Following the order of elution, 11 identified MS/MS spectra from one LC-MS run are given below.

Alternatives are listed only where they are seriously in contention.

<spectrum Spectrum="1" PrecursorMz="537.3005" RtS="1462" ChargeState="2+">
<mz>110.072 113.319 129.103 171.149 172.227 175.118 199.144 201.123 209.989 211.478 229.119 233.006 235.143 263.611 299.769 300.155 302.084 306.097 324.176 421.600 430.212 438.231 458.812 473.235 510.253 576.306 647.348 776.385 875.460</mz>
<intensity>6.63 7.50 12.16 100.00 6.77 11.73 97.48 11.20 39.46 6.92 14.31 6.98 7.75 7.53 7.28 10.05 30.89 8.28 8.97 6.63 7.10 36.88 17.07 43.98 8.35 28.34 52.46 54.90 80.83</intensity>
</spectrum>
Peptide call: VVVEAADSKR (near certain, 99%)
Formula: C45H80N14O16
Monoisotopic mass: 1072.5877 Da
Backbone bonds with an ion: 5 of 9
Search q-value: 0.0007
Protein's organism: Liquorilactobacillus hordei
Stretches of unproven order: A6-K9
Fragment annotation:
175.118 → y1
576.306 → y5
647.348 → y6
324.176 → y6 2+
776.385 → y7
875.460 → y8
438.231 → y8 2+
199.144 → b2
171.149 → a2
201.123 → internal VE-CO
229.119 → internal VE
300.155 → internal VEA

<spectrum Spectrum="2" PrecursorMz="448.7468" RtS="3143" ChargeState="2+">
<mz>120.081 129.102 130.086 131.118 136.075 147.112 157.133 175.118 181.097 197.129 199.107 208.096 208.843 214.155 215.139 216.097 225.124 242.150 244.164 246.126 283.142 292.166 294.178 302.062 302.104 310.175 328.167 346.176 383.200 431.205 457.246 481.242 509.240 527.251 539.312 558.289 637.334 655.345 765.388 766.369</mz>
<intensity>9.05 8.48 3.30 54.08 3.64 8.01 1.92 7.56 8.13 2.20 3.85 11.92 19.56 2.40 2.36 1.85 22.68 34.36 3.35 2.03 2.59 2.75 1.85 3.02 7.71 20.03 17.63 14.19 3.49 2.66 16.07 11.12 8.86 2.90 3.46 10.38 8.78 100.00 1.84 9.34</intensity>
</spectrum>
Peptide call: LQPTFYK (near certain, 99%)
Formula: C44H65N9O11
Monoisotopic mass: 895.4804 Da
Backbone bonds with an ion: 5 of 6
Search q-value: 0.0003
Protein's organism: Liquorilactobacillus hordei
Stretches of unproven order: L1-Q2
Fragment annotation:
147.112 → y1
310.175 → y2
457.246 → y3
558.289 → y4
655.345 → y5
242.150 → b2
129.102 → y1-H2O
130.086 → y1-NH3
292.166 → y2-H2O
637.334 → y5-H2O
765.388 → y6-H2O
766.369 → y6-NH3
383.200 → y6-H2O 2+
225.124 → b2-NH3
214.155 → a2
181.097 → internal PT-H2O
199.107 → internal PT
328.167 → internal PTF-H2O
346.176 → internal PTF
509.240 → internal PTFY
120.081 → immonium F
136.075 → immonium Y

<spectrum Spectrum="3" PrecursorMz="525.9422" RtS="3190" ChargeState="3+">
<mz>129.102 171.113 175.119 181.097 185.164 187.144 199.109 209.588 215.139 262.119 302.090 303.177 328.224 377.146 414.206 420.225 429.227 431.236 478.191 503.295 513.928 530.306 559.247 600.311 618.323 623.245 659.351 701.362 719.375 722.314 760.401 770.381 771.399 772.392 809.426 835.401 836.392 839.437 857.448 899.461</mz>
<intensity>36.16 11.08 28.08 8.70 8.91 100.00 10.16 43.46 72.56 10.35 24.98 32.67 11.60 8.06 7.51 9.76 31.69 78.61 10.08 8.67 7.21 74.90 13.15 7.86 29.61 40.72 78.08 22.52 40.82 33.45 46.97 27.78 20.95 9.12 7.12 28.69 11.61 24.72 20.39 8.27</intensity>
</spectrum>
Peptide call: KINFDTPTEVQQR (near certain, 99%)
Formula: C68H110N20O23
Monoisotopic mass: 1574.8053 Da
Backbone bonds with an ion: 9 of 12
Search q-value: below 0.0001
Protein's organism: Liquorilactobacillus hordei
Stretches of unproven order: K1-F4
Fragment annotation:
175.119 → y1
303.177 → y2
431.236 → y3
530.306 → y4
659.351 → y5
760.401 → y6
857.448 → y7
429.227 → y7 2+
503.295 → b4
618.323 → b5
719.375 → b6
701.362 → b12 2+
414.206 → y3-NH3
839.437 → y7-H2O
420.225 → y7-H2O 2+
600.311 → b5-H2O
899.461 → b8-H2O
171.113 → internal TP-CO
181.097 → internal TP-H2O
199.109 → internal TP
262.119 → internal NF
377.146 → internal NFD
478.191 → internal NFDT

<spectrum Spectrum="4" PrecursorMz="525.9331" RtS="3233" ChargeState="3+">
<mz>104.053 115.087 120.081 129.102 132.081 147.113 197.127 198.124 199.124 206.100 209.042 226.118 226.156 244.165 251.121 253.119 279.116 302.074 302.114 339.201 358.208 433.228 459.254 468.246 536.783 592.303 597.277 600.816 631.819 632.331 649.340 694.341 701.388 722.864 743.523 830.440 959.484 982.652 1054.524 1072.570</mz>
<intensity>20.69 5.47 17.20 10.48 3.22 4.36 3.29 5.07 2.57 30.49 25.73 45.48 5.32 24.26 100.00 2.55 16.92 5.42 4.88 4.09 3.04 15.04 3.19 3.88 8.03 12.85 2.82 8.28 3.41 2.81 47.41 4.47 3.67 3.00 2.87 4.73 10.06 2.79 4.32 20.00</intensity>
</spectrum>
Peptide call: MFPQLEENKTNPK (near certain, 99%)
Formula: C69H110N18O22S
Monoisotopic mass: 1574.7763 Da
Backbone bonds with an ion: 11 of 12
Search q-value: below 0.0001
Protein's organism: Liquorilactobacillus hordei
Stretches of unproven order: N8-K9
Fragment annotation:
147.113 → y1
244.165 → y2
358.208 → y3
459.254 → y4
701.388 → y6
830.440 → y7
959.484 → y8
1072.570 → y9
536.783 → y9 2+
600.816 → y10 2+
649.340 → y11 2+
433.228 → y11 3+
722.864 → y12 2+
279.116 → b2
129.102 → y1-H2O
226.156 → y2-H2O
592.303 → y10-NH3 2+
251.121 → a2
198.124 → internal PQ-CO
226.118 → internal PQ
339.201 → internal PQL
468.246 → internal PQLE
104.053 → immonium M
120.081 → immonium F

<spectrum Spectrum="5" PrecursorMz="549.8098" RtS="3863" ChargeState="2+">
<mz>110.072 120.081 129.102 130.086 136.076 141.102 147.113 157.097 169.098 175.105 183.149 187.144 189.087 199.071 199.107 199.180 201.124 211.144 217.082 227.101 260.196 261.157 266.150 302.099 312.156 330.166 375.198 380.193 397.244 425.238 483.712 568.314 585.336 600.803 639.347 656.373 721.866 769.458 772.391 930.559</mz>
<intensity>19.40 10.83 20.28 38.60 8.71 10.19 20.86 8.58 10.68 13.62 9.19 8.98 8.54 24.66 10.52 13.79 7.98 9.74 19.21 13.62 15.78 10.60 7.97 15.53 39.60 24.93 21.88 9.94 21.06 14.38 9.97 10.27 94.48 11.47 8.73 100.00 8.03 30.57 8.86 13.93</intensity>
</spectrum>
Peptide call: ESLIAPLNNK (near certain, 99%)
Formula: C48H83N13O16
Monoisotopic mass: 1097.6081 Da
Backbone bonds with an ion: 7 of 9
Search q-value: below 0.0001
Protein's organism: Liquorilactobacillus hordei
Stretches of unproven order: E1-S2, P6-L7
Fragment annotation:
147.113 → y1
261.157 → y2
375.198 → y3
585.336 → y5
656.373 → y6
769.458 → y7
217.082 → b2
330.166 → b3
129.102 → y1-H2O
130.086 → y1-NH3
568.314 → y5-NH3
639.347 → y6-NH3
199.071 → b2-H2O
312.156 → b3-H2O
425.238 → b4-H2O
189.087 → a2
141.102 → internal AP-CO
169.098 → internal AP
183.149 → internal PL-CO
201.124 → internal SL
211.144 → internal PL

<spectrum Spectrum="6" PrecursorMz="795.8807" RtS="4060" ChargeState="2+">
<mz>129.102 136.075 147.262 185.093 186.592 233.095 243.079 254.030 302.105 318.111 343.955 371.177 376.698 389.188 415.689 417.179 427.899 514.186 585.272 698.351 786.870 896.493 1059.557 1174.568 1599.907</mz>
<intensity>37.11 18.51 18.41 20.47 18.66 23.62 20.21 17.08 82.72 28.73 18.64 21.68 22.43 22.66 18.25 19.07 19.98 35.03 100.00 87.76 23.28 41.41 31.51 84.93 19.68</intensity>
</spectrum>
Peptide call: EMGVDYVVIGHSER (very likely, 90%)
Formula: C68H107N19O23S
Monoisotopic mass: 1589.7508 Da
Backbone bonds with an ion: 6 of 13
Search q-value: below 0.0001
Protein's organism: Liquorilactobacillus hordei
Stretches of unproven order: E1-G3, G10-R14
Fragment annotation:
585.272 → y5
698.351 → y6
896.493 → y8
1059.557 → y9
318.111 → b3
417.179 → b4
243.079 → b2-H2O
233.095 → a2
786.870 → p-H2O 2+
136.075 → immonium Y

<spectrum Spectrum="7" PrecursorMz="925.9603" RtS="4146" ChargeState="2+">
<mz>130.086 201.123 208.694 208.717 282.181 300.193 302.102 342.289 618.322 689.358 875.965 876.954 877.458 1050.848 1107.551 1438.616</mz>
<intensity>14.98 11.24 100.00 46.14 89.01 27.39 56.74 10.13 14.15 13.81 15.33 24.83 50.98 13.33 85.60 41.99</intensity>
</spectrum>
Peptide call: ISVISEDPSAYAGVNSNK (very likely, 90%)
Formula: C79H127N21O30
Monoisotopic mass: 1849.9058 Da
Backbone bonds with an ion: 5 of 17
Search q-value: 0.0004
Protein's organism: Liquorilactobacillus hordei
Stretches of unproven order: I1-S2, I4-D7, P8-Y11, G13-K18
Fragment annotation:
618.322 → y6
689.358 → y7
1107.551 → y11
201.123 → b2
300.193 → b3
130.086 → y1-NH3
282.181 → b3-H2O

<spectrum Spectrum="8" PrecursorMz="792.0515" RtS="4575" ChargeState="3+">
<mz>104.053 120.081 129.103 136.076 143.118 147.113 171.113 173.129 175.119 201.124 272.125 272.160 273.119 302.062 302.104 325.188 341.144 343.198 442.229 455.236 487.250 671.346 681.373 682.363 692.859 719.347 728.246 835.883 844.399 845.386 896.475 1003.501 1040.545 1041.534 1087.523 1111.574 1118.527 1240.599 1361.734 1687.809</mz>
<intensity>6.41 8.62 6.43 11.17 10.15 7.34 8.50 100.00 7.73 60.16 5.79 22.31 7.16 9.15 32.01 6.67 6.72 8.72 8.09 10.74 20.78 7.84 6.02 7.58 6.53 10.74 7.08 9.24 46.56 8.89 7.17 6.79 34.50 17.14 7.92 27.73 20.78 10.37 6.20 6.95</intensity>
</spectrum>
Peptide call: SITGTNLPNNMIDGNLTYHNGK (very likely, 90%)
Formula: C100H160N30O35S
Monoisotopic mass: 2373.1383 Da
Backbone bonds with an ion: 7 of 21
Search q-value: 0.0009
Protein's organism: Liquorilactobacillus hordei
Stretches of unproven order: S1-I2, T3-L7, P8-I12, G14-L16, T17-Y18, H19-G21
Fragment annotation:
147.113 → y1
455.236 → y4
719.347 → y6
1003.501 → y9
1118.527 → y10
1687.809 → y15
844.399 → y15 2+
1087.523 → y20 2+
201.124 → b2
129.103 → y1-H2O
835.883 → y15-NH3 2+
442.229 → b5-H2O
173.129 → a2
272.160 → internal ITG
273.119 → internal GTN
325.188 → internal NLP
104.053 → immonium M
136.076 → immonium Y

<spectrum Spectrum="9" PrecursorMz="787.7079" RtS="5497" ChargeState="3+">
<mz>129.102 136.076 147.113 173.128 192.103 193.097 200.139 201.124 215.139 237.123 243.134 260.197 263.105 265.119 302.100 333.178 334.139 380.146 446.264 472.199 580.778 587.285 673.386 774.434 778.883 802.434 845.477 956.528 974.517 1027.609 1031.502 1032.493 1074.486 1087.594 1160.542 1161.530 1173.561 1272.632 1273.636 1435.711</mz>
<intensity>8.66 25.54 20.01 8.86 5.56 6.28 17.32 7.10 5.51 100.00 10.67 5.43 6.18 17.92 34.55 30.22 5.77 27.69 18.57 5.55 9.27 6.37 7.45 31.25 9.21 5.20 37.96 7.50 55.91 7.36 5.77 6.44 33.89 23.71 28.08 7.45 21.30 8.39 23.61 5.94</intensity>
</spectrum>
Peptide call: TYDFAQSLYVVGNEQTNHFK (very likely, 90%)
Formula: C107H153N27O34
Monoisotopic mass: 2360.1073 Da
Backbone bonds with an ion: 7 of 19
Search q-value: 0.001
Protein's organism: Liquorilactobacillus hordei
Stretches of unproven order: T1-Y2, F4-L8, G12-F19
Fragment annotation:
147.113 → y1
1074.486 → y9
1173.561 → y10
587.285 → y10 2+
1272.632 → y11
1435.711 → y12
265.119 → b2
380.146 → b3
129.102 → y1-H2O
237.123 → a2
334.139 → internal DFA
136.076 → immonium Y
Further peaks fit a co-eluting peptide: ISTDKGTVNDEIIEATQVIGEK, charge 3, m/z 787.41; its peaks: b2 201.124, y3 333.178, y4 446.264, y6 673.386, y7 774.434, b8 802.434, y8 845.477, y9 974.517, b10 1031.502, y10 1087.594, b11 1160.542

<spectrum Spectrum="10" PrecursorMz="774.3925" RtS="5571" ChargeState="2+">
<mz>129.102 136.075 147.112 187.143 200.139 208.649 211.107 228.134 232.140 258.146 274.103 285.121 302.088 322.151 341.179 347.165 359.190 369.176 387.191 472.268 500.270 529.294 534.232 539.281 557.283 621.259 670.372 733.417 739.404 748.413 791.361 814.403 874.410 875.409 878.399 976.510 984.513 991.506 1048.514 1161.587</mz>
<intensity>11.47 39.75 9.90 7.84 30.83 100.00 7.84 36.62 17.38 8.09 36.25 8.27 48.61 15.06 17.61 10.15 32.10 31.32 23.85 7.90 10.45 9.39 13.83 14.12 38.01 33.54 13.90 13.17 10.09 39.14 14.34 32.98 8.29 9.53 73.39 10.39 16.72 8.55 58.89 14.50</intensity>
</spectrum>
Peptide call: ESGILGISGISPDM[Oxidation]R (near certain, 99%)
Formula: C64H110N18O24S
Monoisotopic mass: 1546.7661 Da
Backbone bonds with an ion: 9 of 14
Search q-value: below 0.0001
Protein's organism: Liquorilactobacillus hordei
Stretches of unproven order: E1-G3, G9-I10, P12-D13, M14-R15
Fragment annotation:
322.151 → y2
534.232 → y4
621.259 → y5
791.361 → y7
878.399 → y8
1048.514 → y10
1161.587 → y11
274.103 → b3
387.191 → b4
500.270 → b5
557.283 → b6
670.372 → b7
814.403 → y8-CH4SO
369.176 → b4-H2O
539.281 → b6-H2O
739.404 → b8-H2O
359.190 → a4
529.294 → a6
258.146 → internal SGI

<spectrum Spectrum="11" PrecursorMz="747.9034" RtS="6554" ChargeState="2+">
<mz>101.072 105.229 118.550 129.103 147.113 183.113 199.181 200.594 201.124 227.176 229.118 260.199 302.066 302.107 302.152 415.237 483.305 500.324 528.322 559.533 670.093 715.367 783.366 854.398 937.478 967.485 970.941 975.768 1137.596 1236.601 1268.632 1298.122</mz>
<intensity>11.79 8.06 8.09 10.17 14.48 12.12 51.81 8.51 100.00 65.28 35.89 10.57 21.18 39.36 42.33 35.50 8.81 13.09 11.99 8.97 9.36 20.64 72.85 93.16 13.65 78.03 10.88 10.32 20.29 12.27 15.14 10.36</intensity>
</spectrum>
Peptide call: LLMGLLAGTDFTSR (very likely, 90%)
Formula: C66H111N17O20S
Monoisotopic mass: 1493.7912 Da
Backbone bonds with an ion: 6 of 13
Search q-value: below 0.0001
Protein's organism: Liquorilactobacillus hordei
Stretches of unproven order: G8-R14
Fragment annotation:
783.366 → y7
854.398 → y8
967.485 → y9
1137.596 → y11
1268.632 → y12
227.176 → b2
415.237 → b4
528.322 → b5
199.181 → a2
500.324 → a5
302.152 → internal LMG

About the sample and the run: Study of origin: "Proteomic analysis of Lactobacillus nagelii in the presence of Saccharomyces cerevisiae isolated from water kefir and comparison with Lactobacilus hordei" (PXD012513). Experimental condition: organism: Liquorilactobacillus hordei; strain: TMW 1.1822; material: whole culture cells; treatment: none (single culture); time: 10 hour; medium: water kefir medium. Protein digestion was performed with trypsin. Precursors were fragmented using HCD; instrument: Q Exactive HF.